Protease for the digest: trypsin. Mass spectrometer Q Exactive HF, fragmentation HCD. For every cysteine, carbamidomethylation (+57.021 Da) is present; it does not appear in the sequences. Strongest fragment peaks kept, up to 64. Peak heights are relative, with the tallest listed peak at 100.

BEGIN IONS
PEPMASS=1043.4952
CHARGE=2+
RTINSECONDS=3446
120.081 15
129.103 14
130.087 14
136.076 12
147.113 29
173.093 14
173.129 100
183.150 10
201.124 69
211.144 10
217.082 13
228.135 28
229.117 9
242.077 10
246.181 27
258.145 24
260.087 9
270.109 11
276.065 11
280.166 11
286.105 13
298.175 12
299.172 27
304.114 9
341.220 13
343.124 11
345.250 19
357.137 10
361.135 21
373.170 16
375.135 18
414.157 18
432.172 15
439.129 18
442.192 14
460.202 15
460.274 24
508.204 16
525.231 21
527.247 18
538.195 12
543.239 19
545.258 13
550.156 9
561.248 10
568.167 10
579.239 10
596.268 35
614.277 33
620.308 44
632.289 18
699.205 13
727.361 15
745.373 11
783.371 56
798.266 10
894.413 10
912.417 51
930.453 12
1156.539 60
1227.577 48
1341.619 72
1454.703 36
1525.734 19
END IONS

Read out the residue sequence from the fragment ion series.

The 2+ precursor at m/z 1043.4952 corresponds to a neutral mass of 2084.976 Da.

y series, C-terminal end first, starting from the mass of water plus a proton (19.018):
y1 147.113: +128.095 = K
y2 246.181: +99.068 = V
y3 345.250: +99.069 = V
y4 460.274: +115.024 = D
y5 620.308: +160.034 = C(+57.02)
y6 783.371: +163.063 = Y
y7 912.417: +129.046 = E
y9 1156.539: +244.122 = a gap that fits F + P, or L/I + M (order open)
y10 1227.577: +71.038 = A
y11 1341.619: +114.042 = N
y12 1454.703: +113.084 = L/I
y13 1525.734: +71.031 = A
Going from the last y ion to the whole peptide (MH+): 560.25 = an unassigned stretch

b series, reading in from the N-terminus, initial value a proton (1.007):
b2 201.124: +200.117 = a gap that fits L/I + S, or T + V (order open)
b3 258.145: +57.021 = G
b5 460.202: +202.057 = a gap that fits D + S (order open)
b6 561.248: +101.046 = T
b7 632.289: +71.041 = A
b8 745.373: +113.084 = L/I
b10 930.453: +185.080 = a gap that fits A + N, or G + Q (order open)

Together the steps give <200.117>G<202.057>TALNA<244.122>EYCDVVK, with each open stretch written as its mass. Any L could be I.

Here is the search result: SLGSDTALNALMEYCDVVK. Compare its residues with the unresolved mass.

SL weighs 200.116, for the gap of 200.117.
SD weighs 202.059, for the gap of 202.057.
LM weighs 244.125, for the gap of 244.122.
The whole peptide comes to 2084.976 Da, against 2084.976 measured.

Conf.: near certain
Peak labels: 173.129 a(2) | 1341.619 y(11) | 201.124 b(2) | 1156.539 y(9) | 783.371 y(6) | 912.417 y(7) | 1227.577 y(10) | 620.308 y(5) | 1454.703 y(12) | 614.277 b(7)-H2O | 147.113 y(1) | 228.135 internal LN | 299.172 internal ALN | 246.181 y(2) | 258.145 b(3) | 460.274 y(4) | 361.135 internal GSDT | 345.250 y(3) | 1525.734 y(13) | 543.239 b(6)-H2O | 632.289 b(7) | 439.129 internal YCD | 375.135 internal CDV | 373.170 internal LGSD | 460.202 b(5) | 727.361 b(8)-H2O | 130.087 y(1)-NH3 | 129.103 y(1)-H2O | 173.093 internal TA | 442.192 b(5)-H2O | 286.105 internal SDT-H2O | 217.082 internal DT | 930.453 b(10) | 538.195 internal YCDV | 136.076 immonium Y | 276.065 internal CD | 745.373 b(8) | 568.167 internal EYCD | 561.248 b(6) | 242.077 internal GSD-H2O | 304.114 internal SDT | 260.087 internal GSD